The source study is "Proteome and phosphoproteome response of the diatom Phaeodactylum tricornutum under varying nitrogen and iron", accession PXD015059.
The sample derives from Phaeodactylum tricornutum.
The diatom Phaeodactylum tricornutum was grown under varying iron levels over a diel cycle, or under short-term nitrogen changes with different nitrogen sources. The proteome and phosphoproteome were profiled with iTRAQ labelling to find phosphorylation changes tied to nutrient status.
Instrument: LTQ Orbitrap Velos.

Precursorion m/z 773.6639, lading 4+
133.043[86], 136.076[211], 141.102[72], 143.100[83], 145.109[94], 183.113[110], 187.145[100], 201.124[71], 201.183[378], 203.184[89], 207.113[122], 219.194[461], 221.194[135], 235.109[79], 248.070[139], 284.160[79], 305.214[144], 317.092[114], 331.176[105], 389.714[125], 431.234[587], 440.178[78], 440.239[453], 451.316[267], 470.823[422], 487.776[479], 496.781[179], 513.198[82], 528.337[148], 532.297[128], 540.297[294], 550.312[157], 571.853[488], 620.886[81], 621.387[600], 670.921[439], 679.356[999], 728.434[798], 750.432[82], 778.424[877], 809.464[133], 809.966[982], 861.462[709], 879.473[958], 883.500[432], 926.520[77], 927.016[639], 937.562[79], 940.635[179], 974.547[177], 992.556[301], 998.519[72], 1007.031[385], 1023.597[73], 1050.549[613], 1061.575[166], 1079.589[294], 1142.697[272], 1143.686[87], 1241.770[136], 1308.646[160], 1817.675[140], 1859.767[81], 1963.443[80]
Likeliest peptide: [+304.2054]-GSTEVTLSC[+57.0215]SFYDVVSDGK[+304.2054]K[+304.2054]
ID confidence: secure
Theoretical neutral mass: 3090.6311 Da
Residues whose order the peaks leave open: G1-T3, G18-K19
Peak assignments: {"133.043": "imm C(cam)", "136.076": "imm Y", "183.113": "internal VT-H2O", "201.124": "internal VT", "207.113": "internal SF-CO", "235.109": "internal SF", "248.070": "internal SC[+57.0215]", "305.214": "cleaved tag", "451.316": "y1", "470.823": "y3 2+", "513.198": "internal SFYD", "528.337": "y4 2+", "532.297": "b3-H2O", "550.312": "b3", "571.853": "y5 2+", "621.387": "y6 2+", "670.921": "y7 2+", "679.356": "b4", "728.434": "y8 2+", "750.432": "a5", "778.424": "b5", "809.966": "y9 2+", "861.462": "b6-H2O", "879.473": "b6", "883.500": "y10 2+", "927.016": "y11 2+", "940.635": "y3", "974.547": "b7-H2O", "992.556": "b7", "998.519": "y12-NH3 2+", "1007.031": "y12 2+", "1050.549": "y13 2+", "1061.575": "b8-H2O", "1079.589": "b8", "1142.697": "y5", "1143.686": "y5 13C", "1241.770": "y6", "1308.646": "b10-H2O"}